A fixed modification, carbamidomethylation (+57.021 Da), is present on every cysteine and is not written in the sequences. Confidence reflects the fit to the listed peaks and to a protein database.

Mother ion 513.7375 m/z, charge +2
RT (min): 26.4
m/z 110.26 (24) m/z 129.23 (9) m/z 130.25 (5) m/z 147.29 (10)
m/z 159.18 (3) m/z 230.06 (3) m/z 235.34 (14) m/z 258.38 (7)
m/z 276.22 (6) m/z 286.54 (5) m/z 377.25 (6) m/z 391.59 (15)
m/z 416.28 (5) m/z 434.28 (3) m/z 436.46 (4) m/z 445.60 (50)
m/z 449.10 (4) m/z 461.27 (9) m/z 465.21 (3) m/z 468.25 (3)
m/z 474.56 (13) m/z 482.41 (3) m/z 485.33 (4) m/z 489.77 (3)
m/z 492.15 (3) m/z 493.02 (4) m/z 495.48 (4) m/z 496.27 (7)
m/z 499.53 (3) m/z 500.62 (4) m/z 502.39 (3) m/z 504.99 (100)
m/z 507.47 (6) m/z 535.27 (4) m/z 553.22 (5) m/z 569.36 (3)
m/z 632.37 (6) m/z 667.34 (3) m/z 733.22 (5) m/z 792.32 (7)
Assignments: 129.23 [y1-H2O]; 147.29 [y1]; 235.34 [b2]; 276.22 [y2]; 445.60 [y8²⁺]; 474.56 [y4]; 482.41 [b4]; 504.99 [precursor-H2O²⁺]; 535.27 [b5-H2O]; 553.22 [b5]; 733.22 [b7-H2O]; 792.32 [y7]
Plausible peptides: {"HPCSAPTEK": "confident, 99%"}
Molecular formula: C42H67N13O15S; Precursor error: +0.4 ppm; Intensity explained: 60%; Cleavages seen: 6 of 8; Taxon: Mus musculus; Observed mass: 1025.460 Da; Order not shown by the fragments: C3-S4, P6-T7

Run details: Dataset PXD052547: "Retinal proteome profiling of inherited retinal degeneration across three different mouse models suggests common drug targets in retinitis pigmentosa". Biological source: Mus musculus. Sample details: material: retina; genotype: RhoP23H/WT heterozygous; health: retinitis pigmentosa model (autosomal dominant). The digestion used trypsin. Fragmentation was carried out by HCD, with Orbitrap Fusion Lumos as the instrument. Fragments were measured at unit resolution, so match them within 0.5 m/z.